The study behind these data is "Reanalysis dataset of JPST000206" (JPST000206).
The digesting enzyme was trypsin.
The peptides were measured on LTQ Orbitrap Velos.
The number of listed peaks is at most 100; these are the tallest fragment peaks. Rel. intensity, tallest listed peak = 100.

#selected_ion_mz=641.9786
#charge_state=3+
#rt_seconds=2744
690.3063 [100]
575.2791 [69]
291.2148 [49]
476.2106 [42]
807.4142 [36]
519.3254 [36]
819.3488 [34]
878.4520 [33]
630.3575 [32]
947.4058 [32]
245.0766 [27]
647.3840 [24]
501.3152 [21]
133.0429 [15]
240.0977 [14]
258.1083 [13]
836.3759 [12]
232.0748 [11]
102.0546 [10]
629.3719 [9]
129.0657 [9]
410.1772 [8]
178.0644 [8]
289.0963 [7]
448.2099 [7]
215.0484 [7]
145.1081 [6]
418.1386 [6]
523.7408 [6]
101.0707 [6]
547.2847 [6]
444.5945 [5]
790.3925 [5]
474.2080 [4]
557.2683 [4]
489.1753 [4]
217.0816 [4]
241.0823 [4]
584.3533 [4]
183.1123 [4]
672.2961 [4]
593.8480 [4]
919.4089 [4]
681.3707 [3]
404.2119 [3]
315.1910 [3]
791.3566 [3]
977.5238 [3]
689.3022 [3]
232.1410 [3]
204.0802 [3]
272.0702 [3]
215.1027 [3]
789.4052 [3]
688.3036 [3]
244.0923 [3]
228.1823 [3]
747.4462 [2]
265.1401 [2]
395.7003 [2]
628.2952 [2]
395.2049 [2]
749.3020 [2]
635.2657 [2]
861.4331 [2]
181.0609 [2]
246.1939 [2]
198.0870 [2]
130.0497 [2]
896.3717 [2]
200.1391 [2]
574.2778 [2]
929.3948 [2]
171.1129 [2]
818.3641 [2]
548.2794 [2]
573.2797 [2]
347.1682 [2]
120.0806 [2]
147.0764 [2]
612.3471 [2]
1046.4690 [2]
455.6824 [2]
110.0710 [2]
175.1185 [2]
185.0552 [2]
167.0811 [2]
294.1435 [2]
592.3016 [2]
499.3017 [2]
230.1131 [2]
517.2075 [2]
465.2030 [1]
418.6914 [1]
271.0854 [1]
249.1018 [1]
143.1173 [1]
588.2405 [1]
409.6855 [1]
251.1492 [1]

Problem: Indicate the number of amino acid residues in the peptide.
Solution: 14 residues in total.

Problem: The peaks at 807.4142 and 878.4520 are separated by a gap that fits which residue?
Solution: That is a gap of 71.0378, so it matches alanine (A) (residue mass 71.0371).

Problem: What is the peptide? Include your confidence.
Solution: (+144.10)-SDEVDEQVAC(+57.02)QEVK(+144.10) - secure

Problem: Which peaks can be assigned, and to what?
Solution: 690.3063 = b5+ | 575.2791 = b4+ | 291.2148 = y1+ | 476.2106 = b3+ | 807.4142 = y5+ | 519.3254 = y3+ | 819.3488 = b6+ | 878.4520 = y6+ | 630.3575 = y4-NH3+ | 947.4058 = b7+ | 245.0766 = internal DE | 647.3840 = y4+ | 501.3152 = y3-H2O+ | 133.0429 = imm(C(cam)) | 240.0977 = internal EQ-H2O | 258.1083 = internal EQ | 232.0748 = internal AC(+57.02) | 102.0546 = imm(E) | 629.3719 = y4-H2O+ | 289.0963 = internal C(+57.02)Q | 145.1081 = cleaved tag | 418.1386 = internal C(+57.02)QE | 101.0707 = imm(Q) | 547.2847 = a4+ | 790.3925 = y5-NH3+ | 557.2683 = b4-H2O+ | 489.1753 = internal AC(+57.02)QE | 217.0816 = internal DE-CO | 672.2961 = b5-H2O+ | 919.4089 = a7+ | 404.2119 = y5++ | 315.1910 = y4-H2O++ | 791.3566 = a6+ | 977.5238 = y7+ | 232.1410 = b1+ | 204.0802 = internal AC(+57.02)-CO | 215.1027 = internal VD | 395.7003 = y5-NH3++ | 395.2049 = y5-H2O++ | 861.4331 = y6-NH3+ | 929.3948 = b7-H2O+ | 171.1129 = internal VA | 548.2794 = a4+ iso1 | 347.1682 = b2+ | 1046.4690 = b8+ | 230.1131 = internal EQ-CO | 517.2075 = internal C(+57.02)QEV | 143.1173 = internal VA-CO

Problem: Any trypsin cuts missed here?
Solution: Missed sites: 0.

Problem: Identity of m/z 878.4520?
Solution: m/z 878.4520 is assigned as y6+, that is, the last 6 residues (ACQEVK), charge 1+.

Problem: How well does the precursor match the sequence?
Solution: The computed m/z is 641.9784; the error is therefore +0.2 ppm.